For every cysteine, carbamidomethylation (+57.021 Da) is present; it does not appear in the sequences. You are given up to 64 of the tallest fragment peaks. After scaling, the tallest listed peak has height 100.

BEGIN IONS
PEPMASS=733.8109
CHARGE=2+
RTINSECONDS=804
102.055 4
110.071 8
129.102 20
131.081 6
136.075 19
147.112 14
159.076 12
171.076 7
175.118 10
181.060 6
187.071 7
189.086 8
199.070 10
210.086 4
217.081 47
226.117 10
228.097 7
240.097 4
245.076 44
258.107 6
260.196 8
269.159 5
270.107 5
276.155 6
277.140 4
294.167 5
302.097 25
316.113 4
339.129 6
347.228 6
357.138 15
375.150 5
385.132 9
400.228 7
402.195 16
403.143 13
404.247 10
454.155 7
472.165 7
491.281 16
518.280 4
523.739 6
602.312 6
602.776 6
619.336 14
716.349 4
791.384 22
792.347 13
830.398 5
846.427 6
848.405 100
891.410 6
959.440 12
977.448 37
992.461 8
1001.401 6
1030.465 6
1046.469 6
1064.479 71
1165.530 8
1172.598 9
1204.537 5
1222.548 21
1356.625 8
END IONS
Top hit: DEGTSEGGDQSGSLK
Confidence: confident, 99%
Modified residues: none | Chemical formula: C56H91N17O29 | Calculated monoisotopic mass: 1465.6169 Da | Mass error: -6.5 ppm | Intensity explained: 72% | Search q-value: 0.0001 | Source protein: Heterogeneous nuclear ribonucleoprotein K-like (LOC116294627, A0A6P8HZM3) | Residues: 24-38 | Precursor neutral mass: 1465.607 Da | Termini: one end was not made by the enzyme
Matched peaks:
147.11	y1 +K
260.20	y2 +L
347.23	y3 +S
404.25	y4 +G
491.28	y5 +S
619.34	y6 +Q
791.38	y8 +GD
848.41	y9 +G
977.45	y10 +E
1064.48	y11 +S
1165.53	y12 +T
1222.55	y13 +G
245.08	b2 +DE
302.10	b3 +G
403.14	b4 +T
129.10	y1-H2O
602.31	y6-NH3
716.35	y7-H2O
830.40	y9-H2O
959.44	y10-H2O
1046.47	y11-H2O
523.74	y11-H2O 2+
1204.54	y13-H2O
602.78	y13-H2O 2+
385.13	b4-H2O
472.17	b5-H2O
217.08	a2
375.15	a4
131.08	internal GT-CO
159.08	internal GT
171.08	internal TS-H2O
187.07	internal EG
189.09	internal TS
102.06	imm. E

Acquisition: The sample comes from Actinia fragacea. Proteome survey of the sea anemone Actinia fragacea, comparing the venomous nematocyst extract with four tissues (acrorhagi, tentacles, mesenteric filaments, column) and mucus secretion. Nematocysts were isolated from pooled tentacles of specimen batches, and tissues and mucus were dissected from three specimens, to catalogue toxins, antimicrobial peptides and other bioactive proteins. Sample details: extract: SDT buffer protein extract, trypsin digest. Enzyme used for proteolysis: trypsin. How were the spectra acquired? On Q Exactive HF, using HCD.